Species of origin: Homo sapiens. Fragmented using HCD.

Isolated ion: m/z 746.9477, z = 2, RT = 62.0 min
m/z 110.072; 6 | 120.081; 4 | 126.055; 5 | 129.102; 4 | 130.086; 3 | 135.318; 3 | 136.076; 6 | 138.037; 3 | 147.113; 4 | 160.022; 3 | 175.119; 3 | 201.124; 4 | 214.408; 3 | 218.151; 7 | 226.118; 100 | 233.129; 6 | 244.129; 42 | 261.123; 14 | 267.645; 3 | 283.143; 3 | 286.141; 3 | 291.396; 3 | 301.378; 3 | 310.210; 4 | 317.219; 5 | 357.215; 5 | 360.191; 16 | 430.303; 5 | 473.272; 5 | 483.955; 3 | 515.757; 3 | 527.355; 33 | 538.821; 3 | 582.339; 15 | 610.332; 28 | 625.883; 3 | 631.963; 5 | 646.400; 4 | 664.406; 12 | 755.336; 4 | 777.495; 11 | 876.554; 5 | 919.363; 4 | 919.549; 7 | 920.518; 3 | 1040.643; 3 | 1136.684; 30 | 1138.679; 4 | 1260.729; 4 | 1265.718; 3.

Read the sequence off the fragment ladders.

Precursor m/z 746.9477 at 2+ works out to 1491.881 Da neutral mass.

Reading from the C-terminal end, the y series starts at water plus a proton (19.018):
y1 147.113: +128.095 = K
y2 218.151: +71.038 = A
y3 317.219: +99.068 = V
y4 430.303: +113.084 = L/I
y5 527.355: +97.052 = P
y6 664.406: +137.051 = H
y7 777.495: +113.089 = L/I
y8 876.554: +99.059 = V
y10 1136.684: +260.130 = a gap that could be L/I + M(+15.99), or P + Y
Last y ion to whole peptide (MH+): 356.20 = a gap, left open

The b ions, taken from the N-terminus, build up from a proton (1.007):
b2 244.129: +243.122 = a gap that could be D + K, or R + S
b3 357.215: +113.086 = L/I

Together the steps give [gap 243.122]L[gap 260.130]VLHPLVAK, with each open stretch written as its mass. Read L as L or I.

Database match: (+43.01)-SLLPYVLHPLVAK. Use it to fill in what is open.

243.122 Da is (+43.01)-SL, whose residues add up to 243.122.
260.130 Da is PY, whose residues add up to 260.116.
Peptide mass: 1491.881 Da (calculated).

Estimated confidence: 0.99
Fragment annotation: 110.072: immonium H | 129.102: y1-H2O | 130.086: y1-NH3 | 136.076: immonium Y | 147.113: y1 | 201.124: y2-NH3 | 218.151: y2 | 226.118: b2-H2O | 233.129: int. PY-CO | 244.129: b2 | 261.123: int. PY | 310.210: int. PLV | 317.219: y3 | 357.215: b3 | 360.191: int. PYV | 430.303: y4 | 527.355: y5 | 610.332: int. PYVLH | 664.406: y6 | 777.495: y7 | 876.554: y8 | 1136.684: y10